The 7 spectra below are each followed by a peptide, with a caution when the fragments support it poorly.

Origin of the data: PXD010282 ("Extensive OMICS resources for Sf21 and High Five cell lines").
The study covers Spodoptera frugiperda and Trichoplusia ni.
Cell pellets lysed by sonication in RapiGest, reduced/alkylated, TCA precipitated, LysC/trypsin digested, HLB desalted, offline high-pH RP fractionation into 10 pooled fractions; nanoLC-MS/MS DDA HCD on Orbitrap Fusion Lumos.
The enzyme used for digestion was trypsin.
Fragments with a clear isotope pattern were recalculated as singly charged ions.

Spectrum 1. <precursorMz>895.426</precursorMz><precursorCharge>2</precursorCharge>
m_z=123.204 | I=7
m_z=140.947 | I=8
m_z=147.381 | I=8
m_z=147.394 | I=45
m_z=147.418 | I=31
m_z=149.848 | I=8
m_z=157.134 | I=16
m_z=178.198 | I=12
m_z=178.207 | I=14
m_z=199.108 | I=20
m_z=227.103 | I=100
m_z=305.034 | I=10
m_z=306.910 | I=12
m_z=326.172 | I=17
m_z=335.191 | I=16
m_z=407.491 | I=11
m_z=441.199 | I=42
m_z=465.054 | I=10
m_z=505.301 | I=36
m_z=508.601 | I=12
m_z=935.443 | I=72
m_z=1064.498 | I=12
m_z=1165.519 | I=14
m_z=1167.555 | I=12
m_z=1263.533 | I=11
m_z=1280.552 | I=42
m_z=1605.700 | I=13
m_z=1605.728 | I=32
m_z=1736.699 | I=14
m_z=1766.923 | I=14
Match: ALPEVDTEGSNGN[Deamidated]GITSK (leaning, 70%); ALPEVDTEGSN[Deamidated]GNGITSK (doubtful, 15%)
The fragments leave the site open.
Annotation under the best match:
m_z=123.204 | I=7 | ann=none
m_z=140.947 | I=8 | ann=none
m_z=147.381 | I=8 | ann=none
m_z=147.394 | I=45 | ann=none
m_z=147.418 | I=31 | ann=none
m_z=149.848 | I=8 | ann=none
m_z=157.134 | I=16 | ann=a2
m_z=178.198 | I=12 | ann=none
m_z=178.207 | I=14 | ann=none
m_z=199.108 | I=20 | ann=none
m_z=227.103 | I=100 | ann=none
m_z=305.034 | I=10 | ann=none
m_z=306.910 | I=12 | ann=none
m_z=326.172 | I=17 | ann=internal PEV
m_z=335.191 | I=16 | ann=y3
m_z=407.491 | I=11 | ann=none
m_z=441.199 | I=42 | ann=internal PEVD
m_z=465.054 | I=10 | ann=none
m_z=505.301 | I=36 | ann=y5
m_z=508.601 | I=12 | ann=none
m_z=935.443 | I=72 | ann=y10
m_z=1064.498 | I=12 | ann=y11
m_z=1165.519 | I=14 | ann=y12
m_z=1167.555 | I=12 | ann=none
m_z=1263.533 | I=11 | ann=y13-17
m_z=1280.552 | I=42 | ann=y13
m_z=1605.700 | I=13 | ann=none
m_z=1605.728 | I=32 | ann=y16
m_z=1736.699 | I=14 | ann=none
m_z=1766.923 | I=14 | ann=none

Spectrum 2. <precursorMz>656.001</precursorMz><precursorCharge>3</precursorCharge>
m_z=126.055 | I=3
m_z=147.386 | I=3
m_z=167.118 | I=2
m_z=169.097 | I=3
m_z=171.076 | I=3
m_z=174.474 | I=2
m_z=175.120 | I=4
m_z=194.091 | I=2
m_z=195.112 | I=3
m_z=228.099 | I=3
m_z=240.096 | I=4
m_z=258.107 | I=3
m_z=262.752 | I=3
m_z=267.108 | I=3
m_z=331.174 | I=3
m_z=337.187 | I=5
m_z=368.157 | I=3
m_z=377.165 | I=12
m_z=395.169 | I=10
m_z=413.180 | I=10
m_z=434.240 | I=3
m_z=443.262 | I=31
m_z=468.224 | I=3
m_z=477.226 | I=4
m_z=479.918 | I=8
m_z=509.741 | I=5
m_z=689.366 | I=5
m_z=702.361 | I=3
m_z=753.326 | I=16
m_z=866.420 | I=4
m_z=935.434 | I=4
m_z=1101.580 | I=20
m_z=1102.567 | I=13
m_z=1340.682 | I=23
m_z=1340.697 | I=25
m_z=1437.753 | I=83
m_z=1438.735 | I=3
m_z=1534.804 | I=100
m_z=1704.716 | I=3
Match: GGSTGAPPPAAPAMIEQEKR via the M+1 peak (fairly confident, 90%)
Annotation:
m_z=126.055 | I=3 | ann=none
m_z=147.386 | I=3 | ann=none
m_z=167.118 | I=2 | ann=internal PP-28
m_z=169.097 | I=3 | ann=internal AP
m_z=171.076 | I=3 | ann=none
m_z=174.474 | I=2 | ann=none
m_z=175.120 | I=4 | ann=y1
m_z=194.091 | I=2 | ann=none
m_z=195.112 | I=3 | ann=internal PP
m_z=228.099 | I=3 | ann=none
m_z=240.096 | I=4 | ann=none
m_z=258.107 | I=3 | ann=internal EQ
m_z=262.752 | I=3 | ann=none
m_z=267.108 | I=3 | ann=none
m_z=331.174 | I=3 | ann=none
m_z=337.187 | I=5 | ann=internal PPAA
m_z=368.157 | I=3 | ann=none
m_z=377.165 | I=12 | ann=none
m_z=395.169 | I=10 | ann=none
m_z=413.180 | I=10 | ann=b6-18
m_z=434.240 | I=3 | ann=internal PPPAA
m_z=443.262 | I=31 | ann=none
m_z=468.224 | I=3 | ann=none
m_z=477.226 | I=4 | ann=none
m_z=479.918 | I=8 | ann=none
m_z=509.741 | I=5 | ann=none
m_z=689.366 | I=5 | ann=y5
m_z=702.361 | I=3 | ann=none
m_z=753.326 | I=16 | ann=none
m_z=866.420 | I=4 | ann=none
m_z=935.434 | I=4 | ann=none
m_z=1101.580 | I=20 | ann=y9
m_z=1102.567 | I=13 | ann=none
m_z=1340.682 | I=23 | ann=none
m_z=1340.697 | I=25 | ann=y12
m_z=1437.753 | I=83 | ann=y13
m_z=1438.735 | I=3 | ann=none
m_z=1534.804 | I=100 | ann=y14
m_z=1704.716 | I=3 | ann=none

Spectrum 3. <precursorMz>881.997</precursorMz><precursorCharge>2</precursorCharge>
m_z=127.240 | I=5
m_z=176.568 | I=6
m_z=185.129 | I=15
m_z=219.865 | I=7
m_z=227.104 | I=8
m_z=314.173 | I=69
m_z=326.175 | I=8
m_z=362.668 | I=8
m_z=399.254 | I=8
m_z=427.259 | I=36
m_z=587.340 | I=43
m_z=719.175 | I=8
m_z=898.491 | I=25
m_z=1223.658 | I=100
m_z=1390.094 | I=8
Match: LAELIPEVPDVPELKT (fairly confident, 90%)
Annotation:
m_z=127.240 | I=5 | ann=none
m_z=176.568 | I=6 | ann=none
m_z=185.129 | I=15 | ann=b2
m_z=219.865 | I=7 | ann=none
m_z=227.104 | I=8 | ann=internal PE
m_z=314.173 | I=69 | ann=b3
m_z=326.175 | I=8 | ann=internal PEV
m_z=362.668 | I=8 | ann=none
m_z=399.254 | I=8 | ann=none
m_z=427.259 | I=36 | ann=b4
m_z=587.340 | I=43 | ann=y5
m_z=719.175 | I=8 | ann=none
m_z=898.491 | I=25 | ann=y8
m_z=1223.658 | I=100 | ann=y11
m_z=1390.094 | I=8 | ann=none

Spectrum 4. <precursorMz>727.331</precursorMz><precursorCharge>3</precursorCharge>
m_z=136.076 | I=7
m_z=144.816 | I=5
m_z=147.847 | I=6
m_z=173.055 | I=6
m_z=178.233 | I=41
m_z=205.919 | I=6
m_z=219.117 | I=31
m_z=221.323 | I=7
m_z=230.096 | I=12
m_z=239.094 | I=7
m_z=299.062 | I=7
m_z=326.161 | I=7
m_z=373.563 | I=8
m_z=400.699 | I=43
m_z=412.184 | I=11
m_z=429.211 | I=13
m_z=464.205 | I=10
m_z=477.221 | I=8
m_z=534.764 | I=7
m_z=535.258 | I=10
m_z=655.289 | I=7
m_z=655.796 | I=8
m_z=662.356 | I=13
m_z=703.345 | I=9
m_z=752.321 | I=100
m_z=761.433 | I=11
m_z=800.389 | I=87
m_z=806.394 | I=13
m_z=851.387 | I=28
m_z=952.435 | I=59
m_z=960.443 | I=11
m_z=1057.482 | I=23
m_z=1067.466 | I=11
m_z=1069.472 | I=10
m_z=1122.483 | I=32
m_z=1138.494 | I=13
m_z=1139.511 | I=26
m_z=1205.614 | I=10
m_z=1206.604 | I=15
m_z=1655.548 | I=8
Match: VC[Carbamidomethyl]SGFHASLYPC[Carbamidomethyl]PPSNTER via the M+1 peak (tentative, 50%); something else (tentative, 50%)
Annotation:
m_z=136.076 | I=7 | ann=immonium Y
m_z=144.816 | I=5 | ann=none
m_z=147.847 | I=6 | ann=none
m_z=173.055 | I=6 | ann=none
m_z=178.233 | I=41 | ann=none
m_z=205.919 | I=6 | ann=none
m_z=219.117 | I=31 | ann=none
m_z=221.323 | I=7 | ann=none
m_z=230.096 | I=12 | ann=none
m_z=239.094 | I=7 | ann=none
m_z=299.062 | I=7 | ann=none
m_z=326.161 | I=7 | ann=none
m_z=373.563 | I=8 | ann=none
m_z=400.699 | I=43 | ann=y7^2+
m_z=412.184 | I=11 | ann=none
m_z=429.211 | I=13 | ann=none
m_z=464.205 | I=10 | ann=none
m_z=477.221 | I=8 | ann=none
m_z=534.764 | I=7 | ann=none
m_z=535.258 | I=10 | ann=none
m_z=655.289 | I=7 | ann=none
m_z=655.796 | I=8 | ann=none
m_z=662.356 | I=13 | ann=none
m_z=703.345 | I=9 | ann=y6
m_z=752.321 | I=100 | ann=none
m_z=761.433 | I=11 | ann=none
m_z=800.389 | I=87 | ann=y7
m_z=806.394 | I=13 | ann=none
m_z=851.387 | I=28 | ann=none
m_z=952.435 | I=59 | ann=none
m_z=960.443 | I=11 | ann=y17^2+
m_z=1057.482 | I=23 | ann=y9
m_z=1067.466 | I=11 | ann=none
m_z=1069.472 | I=10 | ann=none
m_z=1122.483 | I=32 | ann=b10
m_z=1138.494 | I=13 | ann=none
m_z=1139.511 | I=26 | ann=none
m_z=1205.614 | I=10 | ann=none
m_z=1206.604 | I=15 | ann=none
m_z=1655.548 | I=8 | ann=none

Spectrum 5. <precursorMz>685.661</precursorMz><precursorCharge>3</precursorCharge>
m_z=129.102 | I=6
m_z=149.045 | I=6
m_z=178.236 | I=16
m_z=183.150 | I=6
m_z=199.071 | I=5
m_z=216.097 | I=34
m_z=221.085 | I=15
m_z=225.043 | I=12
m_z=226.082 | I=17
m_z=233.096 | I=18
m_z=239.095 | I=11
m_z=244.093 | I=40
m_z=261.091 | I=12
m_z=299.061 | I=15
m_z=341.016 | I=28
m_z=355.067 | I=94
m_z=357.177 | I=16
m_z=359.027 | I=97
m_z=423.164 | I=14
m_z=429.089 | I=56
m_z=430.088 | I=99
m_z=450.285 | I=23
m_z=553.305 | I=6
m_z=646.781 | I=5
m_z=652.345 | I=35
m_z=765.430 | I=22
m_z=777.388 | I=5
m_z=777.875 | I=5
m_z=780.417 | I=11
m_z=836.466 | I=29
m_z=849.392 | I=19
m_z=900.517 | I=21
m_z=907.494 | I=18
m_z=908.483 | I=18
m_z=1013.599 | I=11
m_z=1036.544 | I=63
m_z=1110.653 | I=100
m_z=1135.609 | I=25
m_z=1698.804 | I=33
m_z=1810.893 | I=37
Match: NELGSSDSEVEAAISDFRK via the M+1 peak (confident, 99%)
Annotation:
m_z=129.102 | I=6 | ann=y1-18
m_z=149.045 | I=6 | ann=none
m_z=178.236 | I=16 | ann=none
m_z=183.150 | I=6 | ann=none
m_z=199.071 | I=5 | ann=none
m_z=216.097 | I=34 | ann=a2
m_z=221.085 | I=15 | ann=none
m_z=225.043 | I=12 | ann=none
m_z=226.082 | I=17 | ann=b2-18
m_z=233.096 | I=18 | ann=none
m_z=239.095 | I=11 | ann=none
m_z=244.093 | I=40 | ann=b2
m_z=261.091 | I=12 | ann=none
m_z=299.061 | I=15 | ann=none
m_z=341.016 | I=28 | ann=none
m_z=355.067 | I=94 | ann=none
m_z=357.177 | I=16 | ann=b3
m_z=359.027 | I=97 | ann=none
m_z=423.164 | I=14 | ann=none
m_z=429.089 | I=56 | ann=none
m_z=430.088 | I=99 | ann=none
m_z=450.285 | I=23 | ann=y3
m_z=553.305 | I=6 | ann=none
m_z=646.781 | I=5 | ann=none
m_z=652.345 | I=35 | ann=y5
m_z=765.430 | I=22 | ann=y6
m_z=777.388 | I=5 | ann=y14^2+
m_z=777.875 | I=5 | ann=none
m_z=780.417 | I=11 | ann=none
m_z=836.466 | I=29 | ann=y7
m_z=849.392 | I=19 | ann=y16^2+
m_z=900.517 | I=21 | ann=none
m_z=907.494 | I=18 | ann=y8
m_z=908.483 | I=18 | ann=none
m_z=1013.599 | I=11 | ann=none
m_z=1036.544 | I=63 | ann=y9
m_z=1110.653 | I=100 | ann=none
m_z=1135.609 | I=25 | ann=y10
m_z=1698.804 | I=33 | ann=none
m_z=1810.893 | I=37 | ann=y17

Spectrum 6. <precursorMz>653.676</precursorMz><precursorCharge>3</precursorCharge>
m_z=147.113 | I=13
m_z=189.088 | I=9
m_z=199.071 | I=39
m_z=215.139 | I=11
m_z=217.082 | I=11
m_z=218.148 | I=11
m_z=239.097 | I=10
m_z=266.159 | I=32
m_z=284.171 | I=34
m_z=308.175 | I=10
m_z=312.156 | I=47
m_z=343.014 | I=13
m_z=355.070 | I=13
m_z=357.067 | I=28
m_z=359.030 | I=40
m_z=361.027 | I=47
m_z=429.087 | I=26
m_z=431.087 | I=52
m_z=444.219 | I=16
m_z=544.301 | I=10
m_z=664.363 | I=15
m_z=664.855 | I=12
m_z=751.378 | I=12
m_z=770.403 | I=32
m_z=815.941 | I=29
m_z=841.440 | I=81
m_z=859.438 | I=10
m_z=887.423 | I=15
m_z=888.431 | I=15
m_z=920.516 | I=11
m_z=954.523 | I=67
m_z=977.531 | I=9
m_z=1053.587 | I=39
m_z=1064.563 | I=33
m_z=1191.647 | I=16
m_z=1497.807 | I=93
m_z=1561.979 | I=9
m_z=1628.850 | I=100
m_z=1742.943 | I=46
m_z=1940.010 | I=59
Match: ESLMGLHHVIAMQNIHK via the M+1 peak (confident, 99%)
Annotation:
m_z=147.113 | I=13 | ann=y1
m_z=189.088 | I=9 | ann=a2
m_z=199.071 | I=39 | ann=b2-18
m_z=215.139 | I=11 | ann=none
m_z=217.082 | I=11 | ann=b2
m_z=218.148 | I=11 | ann=none
m_z=239.097 | I=10 | ann=none
m_z=266.159 | I=32 | ann=y2-18
m_z=284.171 | I=34 | ann=y2
m_z=308.175 | I=10 | ann=none
m_z=312.156 | I=47 | ann=b3-18
m_z=343.014 | I=13 | ann=none
m_z=355.070 | I=13 | ann=none
m_z=357.067 | I=28 | ann=none
m_z=359.030 | I=40 | ann=none
m_z=361.027 | I=47 | ann=none
m_z=429.087 | I=26 | ann=none
m_z=431.087 | I=52 | ann=none
m_z=444.219 | I=16 | ann=b8-18^2+
m_z=544.301 | I=10 | ann=none
m_z=664.363 | I=15 | ann=y11^2+
m_z=664.855 | I=12 | ann=none
m_z=751.378 | I=12 | ann=none
m_z=770.403 | I=32 | ann=y6
m_z=815.941 | I=29 | ann=none
m_z=841.440 | I=81 | ann=y7
m_z=859.438 | I=10 | ann=none
m_z=887.423 | I=15 | ann=b8-18
m_z=888.431 | I=15 | ann=b8-18 isotope
m_z=920.516 | I=11 | ann=none
m_z=954.523 | I=67 | ann=y8
m_z=977.531 | I=9 | ann=none
m_z=1053.587 | I=39 | ann=y9
m_z=1064.563 | I=33 | ann=none
m_z=1191.647 | I=16 | ann=none
m_z=1497.807 | I=93 | ann=y13
m_z=1561.979 | I=9 | ann=none
m_z=1628.850 | I=100 | ann=y14
m_z=1742.943 | I=46 | ann=none
m_z=1940.010 | I=59 | ann=none

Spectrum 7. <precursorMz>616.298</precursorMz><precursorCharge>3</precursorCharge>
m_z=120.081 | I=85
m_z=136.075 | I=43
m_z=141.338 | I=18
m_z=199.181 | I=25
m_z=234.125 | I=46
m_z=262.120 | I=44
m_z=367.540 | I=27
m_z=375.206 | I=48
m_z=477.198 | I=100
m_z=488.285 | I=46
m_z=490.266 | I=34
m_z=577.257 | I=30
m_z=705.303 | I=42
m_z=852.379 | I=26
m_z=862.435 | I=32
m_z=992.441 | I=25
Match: NFLIYVQDFQEDDAK via the M+2 peak (fairly confident, 90%)
Annotation:
m_z=120.081 | I=85 | ann=immonium F
m_z=136.075 | I=43 | ann=immonium Y
m_z=141.338 | I=18 | ann=none
m_z=199.181 | I=25 | ann=none
m_z=234.125 | I=46 | ann=a2
m_z=262.120 | I=44 | ann=b2
m_z=367.540 | I=27 | ann=none
m_z=375.206 | I=48 | ann=b3
m_z=477.198 | I=100 | ann=none
m_z=488.285 | I=46 | ann=b4
m_z=490.266 | I=34 | ann=none
m_z=577.257 | I=30 | ann=y5
m_z=705.303 | I=42 | ann=y6
m_z=852.379 | I=26 | ann=y7
m_z=862.435 | I=32 | ann=none
m_z=992.441 | I=25 | ann=none